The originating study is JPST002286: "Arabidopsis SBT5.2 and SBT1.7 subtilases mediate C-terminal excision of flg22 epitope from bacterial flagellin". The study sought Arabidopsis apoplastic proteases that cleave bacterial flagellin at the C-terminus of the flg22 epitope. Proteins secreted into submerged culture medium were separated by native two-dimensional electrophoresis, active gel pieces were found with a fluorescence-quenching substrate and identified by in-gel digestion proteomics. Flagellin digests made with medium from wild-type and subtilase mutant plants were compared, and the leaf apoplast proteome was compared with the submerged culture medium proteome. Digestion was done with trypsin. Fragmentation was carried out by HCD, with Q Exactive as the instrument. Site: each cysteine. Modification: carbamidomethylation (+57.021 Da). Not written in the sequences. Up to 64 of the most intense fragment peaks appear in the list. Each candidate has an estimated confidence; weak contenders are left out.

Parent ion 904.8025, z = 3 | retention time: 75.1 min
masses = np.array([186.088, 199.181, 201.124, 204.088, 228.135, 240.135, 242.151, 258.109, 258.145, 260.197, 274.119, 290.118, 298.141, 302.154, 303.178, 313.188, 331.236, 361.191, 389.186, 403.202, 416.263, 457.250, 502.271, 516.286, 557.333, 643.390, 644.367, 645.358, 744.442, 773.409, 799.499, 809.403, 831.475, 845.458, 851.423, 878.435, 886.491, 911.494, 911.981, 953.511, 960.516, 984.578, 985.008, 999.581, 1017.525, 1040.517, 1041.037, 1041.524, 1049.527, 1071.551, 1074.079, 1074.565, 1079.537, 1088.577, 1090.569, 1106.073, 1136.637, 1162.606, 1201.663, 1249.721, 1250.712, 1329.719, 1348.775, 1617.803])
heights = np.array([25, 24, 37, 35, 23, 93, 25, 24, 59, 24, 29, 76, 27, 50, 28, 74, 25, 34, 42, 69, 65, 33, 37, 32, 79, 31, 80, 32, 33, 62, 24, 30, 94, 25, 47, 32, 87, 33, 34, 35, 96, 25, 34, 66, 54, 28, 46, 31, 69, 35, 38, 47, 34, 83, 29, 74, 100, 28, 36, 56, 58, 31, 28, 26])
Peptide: VTGMLLEM(ox)DQTEVLHLLESPEALK, 99%
Molecular formula: C118H198N28O40S2 | Bonds covered: 17 of 23 | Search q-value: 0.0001 | Measured neutral mass: 2711.386 Da | Stretches of unproven order: V1-T2, D9-E12, P20-E21, L23-K24
What each peak is: 201.124 is b2 | 240.135 is b3-H2O | 258.145 is b3 | 260.197 is y2 | 290.118 is internal-TGM | 298.141 is internal-PEA | 302.154 is internal-GML | 331.236 is y3 | 361.191 is a4 | 389.186 is b4 | 403.202 is internal-TGML | 502.271 is b5 | 557.333 is y5 | 644.367 is y6 | 773.409 is y7 | 845.458 is y15-NH3^2 | 886.491 is y8 | 911.494 is y16^2 | 985.008 is y17^2 | 999.581 is y9 | 1017.525 is y18-CH4SO^2 | 1040.517 is y18-H2O^2 | 1049.527 is y18^2 | 1106.073 is y19^2 | 1136.637 is y10 | 1162.606 is y20^2 | 1249.721 is y11 | 1348.775 is y12